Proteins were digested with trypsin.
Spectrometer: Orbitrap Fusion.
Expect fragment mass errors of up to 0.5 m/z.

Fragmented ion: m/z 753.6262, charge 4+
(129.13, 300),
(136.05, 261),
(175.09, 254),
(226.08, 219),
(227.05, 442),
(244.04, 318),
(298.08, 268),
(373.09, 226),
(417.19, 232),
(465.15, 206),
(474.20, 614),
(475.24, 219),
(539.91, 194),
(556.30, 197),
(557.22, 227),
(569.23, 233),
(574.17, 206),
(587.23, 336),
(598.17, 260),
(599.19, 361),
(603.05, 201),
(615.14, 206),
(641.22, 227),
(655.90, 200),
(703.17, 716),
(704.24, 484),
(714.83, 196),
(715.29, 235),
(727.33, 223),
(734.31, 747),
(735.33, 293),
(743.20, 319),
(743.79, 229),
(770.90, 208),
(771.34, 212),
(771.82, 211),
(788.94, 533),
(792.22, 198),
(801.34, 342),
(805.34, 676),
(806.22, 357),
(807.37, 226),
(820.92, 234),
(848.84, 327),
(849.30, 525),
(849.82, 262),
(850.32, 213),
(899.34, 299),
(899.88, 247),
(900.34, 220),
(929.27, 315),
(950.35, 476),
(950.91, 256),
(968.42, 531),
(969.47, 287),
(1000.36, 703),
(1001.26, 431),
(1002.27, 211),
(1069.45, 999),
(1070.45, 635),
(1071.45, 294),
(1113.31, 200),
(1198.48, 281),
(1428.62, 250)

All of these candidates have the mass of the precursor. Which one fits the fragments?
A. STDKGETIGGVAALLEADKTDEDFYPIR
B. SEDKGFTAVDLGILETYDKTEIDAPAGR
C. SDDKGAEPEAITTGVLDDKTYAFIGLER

Result: C, SDDKGAEPEAITTGVLDDKTYAFIGLER. Matched b and y ions: 10 for A, 6 for B and 23 for C.

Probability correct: 99%
Peak labels: 136.05 [immonium Y] | 175.09 [y1] | 417.19 [y3] | 465.15 [b9++] | 474.20 [y4] | 475.24 [y4 iso1] | 557.22 [b11++ or b6-NH3] | 569.23 [y5-H2O] | 574.17 [b6] | 587.23 [y5] | 703.17 [b7] | 727.33 [b15-H2O++] | 734.31 [y6] | 735.33 [y6 iso1] | 770.90 [y13++] | 805.34 [y7] | 806.22 [y7 iso1] | 820.92 [y14++] | 849.30 [y15++] | 899.88 [y16++] | 929.27 [b9] | 950.35 [y17++] | 968.42 [y8] | 969.47 [y8 iso1] | 1000.36 [b10] | 1001.26 [b10 iso1] | 1069.45 [y9] | 1070.45 [y9 iso1] | 1113.31 [b11]